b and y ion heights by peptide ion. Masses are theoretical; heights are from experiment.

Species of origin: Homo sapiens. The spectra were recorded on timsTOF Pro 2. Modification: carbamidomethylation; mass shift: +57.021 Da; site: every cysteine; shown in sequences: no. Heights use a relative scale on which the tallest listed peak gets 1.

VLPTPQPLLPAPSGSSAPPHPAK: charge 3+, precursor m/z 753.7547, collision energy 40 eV
411.260; 0.37 <b4+>
446.238; 0.55 <y9++>
518.265; 0.87 <y11++>
549.314; 0.20 <y5+>
566.791; 1.00 <y12++>
636.372; 0.30 <b6+>
646.367; 0.75 <y6+>
650.836; 0.90 <y14++>
717.404; 0.65 <y7+>
804.436; 0.54 <y8+>
812.446; 0.70 <y17++>
846.508; 0.40 <b8+>
891.468; 0.56 <y9+>
925.002; 0.54 <y19++>
948.490; 0.86 <y10+>
959.592; 0.43 <b9+>
1024.052; 0.33 <y21++>
1035.522; 0.77 <y11+>
1300.664; 0.44 <y14+>

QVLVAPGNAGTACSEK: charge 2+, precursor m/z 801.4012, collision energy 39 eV
228.134; 0.55 <b2+>
341.218; 0.54 <b3+>
363.187; 0.52 <y3+>
440.287; 0.95 <b4+>
511.324; 1.00 <b5+>
523.218; 0.32 <y4+>
594.255; 0.51 <y5+>
695.303; 0.27 <y6+>
752.324; 0.62 <y7+>
823.361; 0.42 <y8+>
850.478; 0.19 <b9+>
937.404; 0.35 <y9+>
994.426; 0.22 <y10+>
1091.479; 0.98 <y11+>
1162.516; 0.52 <y12+>
1261.584; 0.61 <y13+>
1374.668; 0.08 <y14+>

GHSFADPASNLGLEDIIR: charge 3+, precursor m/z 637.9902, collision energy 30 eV
288.203; 0.92 <y2+>
356.656; 0.60 <b7++>
392.175; 0.92 <b8++>
429.188; 0.52 <b4+>
492.712; 0.56 <b10++>
500.225; 0.12 <b5+>
516.314; 0.60 <y4+>
549.254; 1.00 <b11++>
577.765; 0.87 <b12++>
615.252; 0.17 <b6+>
634.307; 0.68 <b13++>
645.357; 0.56 <y5+>
649.359; 0.52 <y12++>
698.828; 0.73 <b14++>
712.305; 0.49 <b7+>
756.342; 0.62 <b15++>
758.441; 0.70 <y6+>
783.342; 0.84 <b8+>
815.462; 0.49 <y7+>
870.374; 0.26 <b9+>
984.417; 0.59 <b10+>
1129.621; 0.98 <y10+>
1154.522; 0.47 <b12+>

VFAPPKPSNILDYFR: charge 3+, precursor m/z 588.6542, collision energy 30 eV
247.144; 0.86 <b2+>
485.251; 0.71 <y3+>
600.278; 0.99 <y4+>
640.382; 0.78 <b6+>
675.364; 0.12 <y11++>
713.362; 0.62 <y5+>
721.888; 0.64 <b13++>
723.891; 1.00 <y12++>
759.409; 0.66 <y13++>
938.509; 0.05 <b9+>
1051.594; 0.32 <b10+>
1124.573; 0.65 <y9+>
1349.721; 0.75 <y11+>

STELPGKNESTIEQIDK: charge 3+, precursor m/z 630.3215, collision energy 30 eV
262.140; 0.62 <y2+>
318.130; 0.62 <b3+>
375.224; 0.64 <y3+>
423.732; 0.79 <y7++>
431.214; 0.62 <b4+>
503.282; 0.58 <y4+>
572.778; 0.58 <b11++>
585.288; 0.25 <b6+>
632.325; 0.63 <y5+>
681.349; 0.57 <y12++>
693.841; 0.43 <b13++>
713.383; 0.43 <b7+>
729.875; 1.00 <y13++>
745.409; 0.64 <y6+>
786.417; 0.64 <y14++>
827.426; 0.43 <b8+>
846.457; 0.88 <y7+>
850.939; 0.73 <y15++>
933.489; 0.52 <y8+>
956.468; 0.73 <b9+>
1043.500; 0.32 <b10+>
1144.548; 0.41 <b11+>
1176.574; 0.45 <y10+>

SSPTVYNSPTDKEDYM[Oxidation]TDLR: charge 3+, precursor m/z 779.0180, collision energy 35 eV
288.203; 0.66 <y2+>
407.692; 0.45 <y6++>
504.278; 0.54 <y4+>
635.304; 0.35 <b6+>
651.313; 0.41 <y5+>
749.346; 0.42 <b7+>
750.338; 0.68 <y12++>
793.854; 0.60 <y13++>
842.870; 0.67 <b15++>
850.875; 0.66 <y14++>
916.388; 0.37 <b16++>
932.407; 0.89 <y15++>
981.941; 1.00 <y16++>
1024.426; 0.45 <b18++>
1080.968; 0.48 <b19++>
1080.991; 0.40 <y18++>

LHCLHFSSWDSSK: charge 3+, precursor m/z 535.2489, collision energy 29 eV
234.145; 0.52 <y2+>
321.177; 0.28 <y3+>
331.166; 0.92 <b5++>
411.181; 0.48 <b3+>
436.204; 0.54 <y4+>
491.732; 0.36 <b8++>
524.265; 0.43 <b4+>
540.741; 0.71 <y9++>
597.283; 0.79 <y10++>
622.283; 0.30 <y5+>
642.285; 0.33 <b10++>
661.324; 0.79 <b5+>
677.298; 1.00 <y11++>
709.315; 0.43 <y6+>
745.828; 0.40 <y12++>
796.347; 0.82 <y7+>
895.424; 0.51 <b7+>
943.416; 0.59 <y8+>
1080.474; 0.46 <y9+>
1353.589; 0.39 <y11+>

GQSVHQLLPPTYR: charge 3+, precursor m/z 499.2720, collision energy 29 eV
317.171; 0.70 <y5++>
536.283; 1.00 <y4+>
562.814; 0.54 <y9++>
633.336; 0.91 <y5+>
637.305; 0.63 <b6+>
655.864; 0.30 <y11++>
661.349; 0.34 <b12++>
746.420; 0.42 <y6+>
750.389; 0.28 <b7+>
859.504; 0.46 <y7+>
863.473; 0.30 <b8+>
987.562; 0.43 <y8+>

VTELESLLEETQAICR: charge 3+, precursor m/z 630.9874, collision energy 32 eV
330.166; 0.52 <b3+>
335.150; 0.63 <y2+>
443.250; 0.19 <b4+>
448.234; 0.53 <y3+>
519.271; 0.62 <y4+>
560.277; 0.50 <y9++>
572.293; 0.34 <b5+>
647.329; 0.33 <y5+>
659.325; 1.00 <b6+>
660.335; 0.18 <y11++>
748.377; 0.30 <y6+>
877.420; 0.22 <y7+>
885.493; 0.36 <b8+>